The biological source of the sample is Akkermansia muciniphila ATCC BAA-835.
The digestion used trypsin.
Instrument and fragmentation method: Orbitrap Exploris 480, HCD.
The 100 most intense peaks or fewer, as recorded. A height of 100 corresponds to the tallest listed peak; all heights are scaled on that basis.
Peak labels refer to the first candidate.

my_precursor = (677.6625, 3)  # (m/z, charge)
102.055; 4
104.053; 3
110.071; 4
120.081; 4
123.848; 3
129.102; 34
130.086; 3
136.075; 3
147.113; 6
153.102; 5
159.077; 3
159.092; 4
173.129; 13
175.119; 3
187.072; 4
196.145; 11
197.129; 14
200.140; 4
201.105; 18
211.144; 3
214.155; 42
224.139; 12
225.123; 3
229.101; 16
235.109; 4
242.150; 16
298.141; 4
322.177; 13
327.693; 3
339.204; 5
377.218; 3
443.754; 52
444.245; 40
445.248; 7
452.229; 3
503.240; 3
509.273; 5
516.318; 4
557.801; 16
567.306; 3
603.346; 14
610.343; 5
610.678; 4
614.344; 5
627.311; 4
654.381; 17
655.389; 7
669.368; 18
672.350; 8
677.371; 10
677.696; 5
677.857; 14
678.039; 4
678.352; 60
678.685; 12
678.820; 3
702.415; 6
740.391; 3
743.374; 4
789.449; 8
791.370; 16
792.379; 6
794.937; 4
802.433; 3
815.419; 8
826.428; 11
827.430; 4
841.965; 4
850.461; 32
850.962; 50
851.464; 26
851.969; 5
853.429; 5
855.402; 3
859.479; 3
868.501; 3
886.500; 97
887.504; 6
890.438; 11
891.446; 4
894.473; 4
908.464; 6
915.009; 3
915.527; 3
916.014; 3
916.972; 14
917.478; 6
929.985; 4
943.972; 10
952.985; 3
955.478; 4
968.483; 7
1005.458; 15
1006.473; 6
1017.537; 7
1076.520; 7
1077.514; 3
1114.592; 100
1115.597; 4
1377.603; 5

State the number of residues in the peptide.
19 residues in total.

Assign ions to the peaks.
102.055 immonium E | 120.081 immonium F | 129.102 y1-H2O | 130.086 y1-NH3 | 147.113 y1 | 235.109 a2 | 327.693 y6 2+ | 444.245 y4 | 445.248 y4 iso1 | 503.240 b9 2+ | 654.381 y6 | 655.389 y6 iso1 | 791.370 b7 | 792.379 b7 iso1 | 826.428 y8 | 827.430 y8 iso1 | 890.438 b8 | 891.446 b8 iso1 | 955.478 y9 | 1005.458 b9 | 1076.520 b10 | 1377.603 b13

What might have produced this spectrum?
1. DFSRGDLVDAEGDPIPAEK - 95%
Probable second peptide in the scan: QLPMPSVSGAQIK/2 at m/z 678.37, with 242.150 b2 | 339.204 b3 | 516.318 y5 | 603.346 y6 | 702.415 y7 | 789.449 y8 | 886.500 y9 | 968.483 b10 | 1017.537 y10 | 1114.592 y11